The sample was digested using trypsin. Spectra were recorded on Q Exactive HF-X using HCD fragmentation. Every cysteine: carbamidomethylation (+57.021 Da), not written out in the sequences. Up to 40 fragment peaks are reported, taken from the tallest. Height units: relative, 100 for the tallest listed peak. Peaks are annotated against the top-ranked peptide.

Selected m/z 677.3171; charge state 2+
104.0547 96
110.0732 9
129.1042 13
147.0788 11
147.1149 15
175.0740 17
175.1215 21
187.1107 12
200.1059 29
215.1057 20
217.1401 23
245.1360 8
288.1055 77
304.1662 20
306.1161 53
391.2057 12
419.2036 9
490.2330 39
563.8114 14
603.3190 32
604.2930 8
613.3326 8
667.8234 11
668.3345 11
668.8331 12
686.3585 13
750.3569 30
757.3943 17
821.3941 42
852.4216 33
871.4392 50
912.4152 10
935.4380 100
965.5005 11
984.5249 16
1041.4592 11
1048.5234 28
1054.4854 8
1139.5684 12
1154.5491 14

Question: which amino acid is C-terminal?
Arginine [R].

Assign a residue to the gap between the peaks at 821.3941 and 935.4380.
It works out to 114.0439, which fits asparagine (N) (residue mass 114.0429).

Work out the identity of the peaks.
104.0547 M immonium | 147.0788 a2 | 175.0740 b2 | 175.1215 y1 | 217.1401 int. MI-CO | 245.1360 int. MI | 288.1055 b3-H2O | 304.1662 y2 | 306.1161 b3 | 391.2057 a4 | 419.2036 b4 | 490.2330 y4 | 603.3190 y5 | 686.3585 y6-CH4SO | 750.3569 y6 | 757.3943 y7-CH4SO | 821.3941 y7 | 871.4392 y8-CH4SO | 935.4380 y8 | 984.5249 y9-CH4SO | 1048.5234 y9

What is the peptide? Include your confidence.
{"SSMINAM[+15.9949]LGEER": 0.90}

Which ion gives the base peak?
m/z 935.4380, ion y8, the last 8 residues (NAMLGEER), charge 1+.

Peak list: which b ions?
b2, b3 and b4.